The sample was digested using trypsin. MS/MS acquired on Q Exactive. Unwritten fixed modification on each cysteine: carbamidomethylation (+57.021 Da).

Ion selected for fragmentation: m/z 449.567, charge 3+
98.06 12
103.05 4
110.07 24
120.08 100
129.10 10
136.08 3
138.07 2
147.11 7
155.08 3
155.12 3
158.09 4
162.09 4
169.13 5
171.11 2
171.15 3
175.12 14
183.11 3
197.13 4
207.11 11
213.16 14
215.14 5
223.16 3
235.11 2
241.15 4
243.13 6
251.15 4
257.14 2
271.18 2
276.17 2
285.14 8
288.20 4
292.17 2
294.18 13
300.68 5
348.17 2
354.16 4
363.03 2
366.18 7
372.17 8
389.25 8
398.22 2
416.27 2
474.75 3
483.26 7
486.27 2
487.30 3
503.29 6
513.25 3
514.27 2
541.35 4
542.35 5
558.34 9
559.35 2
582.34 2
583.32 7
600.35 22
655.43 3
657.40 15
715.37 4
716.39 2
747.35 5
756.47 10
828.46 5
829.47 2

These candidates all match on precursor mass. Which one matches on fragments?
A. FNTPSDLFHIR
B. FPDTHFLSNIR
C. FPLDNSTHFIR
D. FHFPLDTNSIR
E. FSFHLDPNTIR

FSFHLDPNTIR, option E.

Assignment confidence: 99%
Annotation:
- 175.12: y1
- 288.20: y2
- 389.25: y3
- 503.29: y4
- 600.35: y5
- 300.68: y5++
- 715.37: y6
- 828.46: y7
- 483.26: y8++
- 235.11: b2
- 747.35: b6
- 158.09: y1-NH3
- 271.18: y2-NH3
- 486.27: y4-NH3
- 583.32: y5-NH3
- 292.17: y5-NH3++
- 474.75: y8-NH3++
- 207.11: a2
- 197.13: internal-TI-H2O
- 215.14: internal-TI
- 223.16: internal-HL-CO
- 251.15: internal-HL
- 257.14: internal-FH-CO
- 285.14: internal-FH
- 354.16: internal-SFH-H2O
- 366.18: internal-HLD
- 372.17: internal-SFH
- 513.25: internal-FHLD
- 110.07: imm(H)
- 120.08: imm(F)